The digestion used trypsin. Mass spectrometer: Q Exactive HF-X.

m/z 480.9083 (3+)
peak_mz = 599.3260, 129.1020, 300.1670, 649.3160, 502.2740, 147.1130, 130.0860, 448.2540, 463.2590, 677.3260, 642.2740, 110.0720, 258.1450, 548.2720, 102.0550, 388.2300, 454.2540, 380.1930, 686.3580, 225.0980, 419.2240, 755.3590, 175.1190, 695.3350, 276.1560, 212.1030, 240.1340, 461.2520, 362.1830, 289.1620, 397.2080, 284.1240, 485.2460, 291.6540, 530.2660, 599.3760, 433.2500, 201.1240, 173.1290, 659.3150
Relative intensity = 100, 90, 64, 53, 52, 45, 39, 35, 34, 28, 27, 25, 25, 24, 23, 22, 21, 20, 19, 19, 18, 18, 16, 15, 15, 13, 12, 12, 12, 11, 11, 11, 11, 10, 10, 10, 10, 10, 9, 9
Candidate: DDKPEGLSPNVNR [very strong]
Modified residues: none
Formula: C59H97N19O23
Mass error: +1.8 ppm
Bond coverage: 7 of 12
Measured neutral mass: 1439.703 Da
Peptide ends: one end was not made by the enzyme
Peak annotations: imm(E) (102.0550) | y1 (175.1190) | internal GLS-H2O (240.1340) | internal GLS (258.1450) | b5-H2O²⁺ (284.1240) | y2 (289.1620) | y5-NH3²⁺ (291.6540) | y5²⁺ (300.1670) | y3 (388.2300) | internal PEGL (397.2080) | y4-NH3 (485.2460) | y4 (502.2740) | y5 (599.3260) | b6 (642.2740) | y6 (686.3580) | b7 (755.3590)